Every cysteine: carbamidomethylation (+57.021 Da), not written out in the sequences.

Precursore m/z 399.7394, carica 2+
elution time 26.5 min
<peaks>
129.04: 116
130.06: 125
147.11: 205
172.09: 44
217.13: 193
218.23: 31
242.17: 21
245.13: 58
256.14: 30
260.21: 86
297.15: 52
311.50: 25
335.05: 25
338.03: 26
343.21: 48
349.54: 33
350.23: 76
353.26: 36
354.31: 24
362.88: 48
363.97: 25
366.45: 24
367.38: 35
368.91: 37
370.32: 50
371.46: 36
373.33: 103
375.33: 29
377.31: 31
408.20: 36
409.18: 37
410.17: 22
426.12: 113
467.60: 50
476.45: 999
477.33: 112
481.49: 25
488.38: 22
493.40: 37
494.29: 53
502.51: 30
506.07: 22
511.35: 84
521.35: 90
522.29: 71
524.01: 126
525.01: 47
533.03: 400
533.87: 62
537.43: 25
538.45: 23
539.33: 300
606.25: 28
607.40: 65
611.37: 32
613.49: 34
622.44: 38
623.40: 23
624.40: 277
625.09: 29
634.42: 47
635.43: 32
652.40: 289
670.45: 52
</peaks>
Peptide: QAPELLK 0.50 / QAPEILK 0.50
Measured neutral mass: 797.464 Da
Labelled peaks for the leading candidate: 147.11 y(1) | 260.21 y(2) | 373.33 y(3) | 670.45 y(6) | 297.15 b(3) | 426.12 b(4) | 539.33 b(5) | 652.40 b(6) | 129.04 y(1)-H2O | 130.06 y(1)-NH3 | 242.17 y(2)-H2O | 408.20 b(4)-H2O | 409.18 b(4)-NH3 | 521.35 b(5)-H2O | 634.42 b(6)-H2O | 172.09 a(2) | 511.35 a(5) | 624.40 a(6)

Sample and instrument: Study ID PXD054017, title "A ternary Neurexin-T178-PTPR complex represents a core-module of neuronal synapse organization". The study's record names Mus musculus and Rattus norvegicus. Multi-epitope affinity purifications with many antibodies against synaptic proteins, using solubilized mouse brain membranes, were analysed by label-free MS to map trans-synaptic protein networks; IgG and target-knockout APs serve as negative controls. Knockdown of the tetraspanin T178B in cultured neurons tested its role in the Neurexin-T178-PTPR core module. Proteolytic enzyme: trypsin. Fragmented using CID. Fragment tolerance: 0.5 m/z.